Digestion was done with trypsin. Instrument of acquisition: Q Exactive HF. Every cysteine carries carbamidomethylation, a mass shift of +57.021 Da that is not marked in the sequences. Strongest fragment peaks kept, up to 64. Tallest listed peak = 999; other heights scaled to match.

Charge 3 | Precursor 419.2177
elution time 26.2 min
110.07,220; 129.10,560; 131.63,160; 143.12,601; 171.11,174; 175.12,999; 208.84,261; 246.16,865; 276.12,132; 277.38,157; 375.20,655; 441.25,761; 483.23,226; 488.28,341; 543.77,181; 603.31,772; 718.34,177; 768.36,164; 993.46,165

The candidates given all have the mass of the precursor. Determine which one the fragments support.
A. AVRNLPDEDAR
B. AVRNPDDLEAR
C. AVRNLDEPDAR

Option B, AVRNPDDLEAR. b and y ions with a match: 4 for A, 9 for B and 4 for C.

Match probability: 99%
Peak annotations: a2 143.12 | b2 171.11 | y1 175.12 | y2 246.16 | y3 375.20 | b4 441.25 | internal-RNPD 483.23 | y4 488.28 | y5 603.31 | y6 718.34 | b7 768.36 | b9-NH3 993.46